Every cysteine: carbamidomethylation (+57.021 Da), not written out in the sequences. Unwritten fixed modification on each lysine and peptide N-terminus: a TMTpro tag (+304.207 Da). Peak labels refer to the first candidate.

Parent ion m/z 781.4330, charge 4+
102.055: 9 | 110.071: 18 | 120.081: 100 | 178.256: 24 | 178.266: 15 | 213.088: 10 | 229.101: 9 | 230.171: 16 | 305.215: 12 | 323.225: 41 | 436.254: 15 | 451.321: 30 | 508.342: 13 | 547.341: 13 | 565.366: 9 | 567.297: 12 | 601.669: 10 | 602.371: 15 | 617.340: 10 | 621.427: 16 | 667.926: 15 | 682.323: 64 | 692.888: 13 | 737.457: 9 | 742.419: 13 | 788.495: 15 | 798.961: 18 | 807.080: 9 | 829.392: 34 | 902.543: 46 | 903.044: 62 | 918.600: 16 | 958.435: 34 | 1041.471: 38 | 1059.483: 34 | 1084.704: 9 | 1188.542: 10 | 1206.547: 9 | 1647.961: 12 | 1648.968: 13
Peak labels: {"immonium F": 120.081, "b3": 682.323, "y10²⁺ isotope": 903.044, "y10²⁺": 902.543, "b6-H2O": 1041.471, "b4": 829.392, "b6": 1059.483, "b5": 958.435, "y1": 451.321, "immonium H": 110.071, "b1": 436.254, "y6²⁺": 667.926, "y8²⁺": 788.495, "b2": 567.297, "intact tag": 305.215, "b7-H2O": 1188.542, "int PM": 229.101, "y4": 1084.704, "immonium E": 102.055, "b7": 1206.547, "y2": 565.366}
Candidates, best first:
#1 MMDFETFLPMLQHISKNK - 99%
Modifications: only the fixed ones | Chemical formula: C123[13C]21H231N27[15N]6O36S3 | Precursor error: +2.6 ppm | Share of listed intensity explained: 67% | Bond coverage: 13 of 17 | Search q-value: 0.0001 | Protein's organism: Mus musculus | Precursor neutral mass: 3121.703 Da | Order taken from the database: P9-M10, L11-Q12, H13-I14, S15-K16

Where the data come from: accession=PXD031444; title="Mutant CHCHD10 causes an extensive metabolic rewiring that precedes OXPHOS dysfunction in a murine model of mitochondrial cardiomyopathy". The sample was obtained from Mus musculus. Recorded for this sample: material: heart. The proteins were cleaved with trypsin. Which instrument and fragmentation? Orbitrap Fusion Lumos and HCD.